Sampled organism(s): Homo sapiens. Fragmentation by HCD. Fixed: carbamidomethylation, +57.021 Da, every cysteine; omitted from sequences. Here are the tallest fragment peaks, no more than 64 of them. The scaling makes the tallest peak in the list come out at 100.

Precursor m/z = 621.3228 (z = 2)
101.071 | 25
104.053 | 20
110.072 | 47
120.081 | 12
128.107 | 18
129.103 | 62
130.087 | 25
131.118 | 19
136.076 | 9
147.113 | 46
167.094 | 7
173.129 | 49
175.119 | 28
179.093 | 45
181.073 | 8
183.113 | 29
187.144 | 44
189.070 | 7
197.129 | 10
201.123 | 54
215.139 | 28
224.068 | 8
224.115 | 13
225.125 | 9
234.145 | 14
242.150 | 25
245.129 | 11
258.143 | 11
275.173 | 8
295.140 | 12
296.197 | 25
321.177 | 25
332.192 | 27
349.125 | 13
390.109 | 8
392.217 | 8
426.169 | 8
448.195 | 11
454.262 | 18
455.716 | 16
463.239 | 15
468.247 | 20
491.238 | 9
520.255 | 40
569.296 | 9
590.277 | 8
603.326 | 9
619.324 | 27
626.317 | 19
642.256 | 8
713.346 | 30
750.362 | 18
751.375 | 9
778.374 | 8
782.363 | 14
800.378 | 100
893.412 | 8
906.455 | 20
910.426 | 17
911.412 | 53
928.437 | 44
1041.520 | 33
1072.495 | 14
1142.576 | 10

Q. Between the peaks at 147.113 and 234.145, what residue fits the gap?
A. The difference is 87.032, which corresponds to serine (S), residue mass 87.032.

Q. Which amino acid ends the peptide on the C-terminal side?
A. Lysine, K.

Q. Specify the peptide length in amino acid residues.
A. Length: 12 residues.

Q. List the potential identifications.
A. VTIQSSGTFSSK
Probability: 99%

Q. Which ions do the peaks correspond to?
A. 147.113 -> y1+, 234.145 -> y2+, 321.177 -> y3+, 468.247 -> y4+, 569.296 -> y5+, 626.317 -> y6+, 713.346 -> y7+, 800.378 -> y8+, 928.437 -> y9+, 1041.520 -> y10+, 1142.576 -> y11+, 201.123 -> b2+, 129.103 -> y1-H2O+, 130.087 -> y1-NH3+, 782.363 -> y8-H2O+, 910.426 -> y9-H2O+, 911.412 -> y9-NH3+, 455.716 -> y9-H2O++, 183.113 -> b2-H2O+, 296.197 -> b3-H2O+, 173.129 -> a2+, 187.144 -> internal TI-CO, 197.129 -> internal TI-H2O, 215.139 -> internal TI, 242.150 -> internal IQ, 101.071 -> Q immonium, 120.081 -> F immonium

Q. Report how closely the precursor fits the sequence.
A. Compared with the calculated m/z (621.3222), the error amounts to +0.9 ppm.

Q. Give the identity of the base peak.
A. m/z 800.378: y8+, the last 8 residues (SSGTFSSK), charge 1+.